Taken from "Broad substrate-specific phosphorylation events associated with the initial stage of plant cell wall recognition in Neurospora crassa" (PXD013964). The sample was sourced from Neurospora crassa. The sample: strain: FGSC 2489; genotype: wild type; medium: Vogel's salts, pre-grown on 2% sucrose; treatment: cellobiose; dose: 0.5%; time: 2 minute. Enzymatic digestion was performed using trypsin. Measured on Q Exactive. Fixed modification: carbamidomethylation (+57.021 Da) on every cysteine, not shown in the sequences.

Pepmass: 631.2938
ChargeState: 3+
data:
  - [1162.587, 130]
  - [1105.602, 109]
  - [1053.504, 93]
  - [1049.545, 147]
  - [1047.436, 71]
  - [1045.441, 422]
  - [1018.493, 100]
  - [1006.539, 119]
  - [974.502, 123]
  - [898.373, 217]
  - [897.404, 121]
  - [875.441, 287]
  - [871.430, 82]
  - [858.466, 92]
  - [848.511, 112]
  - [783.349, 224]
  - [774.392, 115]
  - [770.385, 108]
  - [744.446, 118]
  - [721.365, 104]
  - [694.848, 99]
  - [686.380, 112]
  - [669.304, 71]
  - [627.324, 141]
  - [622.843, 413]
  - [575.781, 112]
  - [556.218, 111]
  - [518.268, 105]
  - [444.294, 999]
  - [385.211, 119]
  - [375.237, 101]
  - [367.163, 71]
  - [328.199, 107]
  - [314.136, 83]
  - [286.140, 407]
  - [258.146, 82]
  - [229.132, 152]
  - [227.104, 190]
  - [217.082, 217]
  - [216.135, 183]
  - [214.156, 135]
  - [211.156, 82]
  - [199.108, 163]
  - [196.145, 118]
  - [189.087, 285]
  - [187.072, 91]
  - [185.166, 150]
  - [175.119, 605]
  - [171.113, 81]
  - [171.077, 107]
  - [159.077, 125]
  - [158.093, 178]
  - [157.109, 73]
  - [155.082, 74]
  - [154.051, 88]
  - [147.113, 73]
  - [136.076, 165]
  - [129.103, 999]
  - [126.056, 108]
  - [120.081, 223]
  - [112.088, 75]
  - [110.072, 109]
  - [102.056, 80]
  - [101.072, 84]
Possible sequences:
1. SETGEPESTVTFHDTVR, 99%
Elemental formula: C79H122N22O32
Monoisotopic mass: 1890.8595 Da
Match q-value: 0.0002
Protein: biotin synthase (bio-1, Q7RXK2)
Residues: 320-336
Protein's organism: Neurospora crassa
Neutral mass: 1890.860 Da
Annotated peaks: y1 175.119, y7 875.441, a2 189.087, imm. F 120.081, b2 217.082, y1-NH3 158.093, y5 627.324, y10 1162.587, y8 974.502, y6 774.392, imm. H 110.072, y3 375.237, y12++ 694.848, internal PES 314.136, imm. E 102.056, imm. R-NH3 112.088, y1-H2O 157.109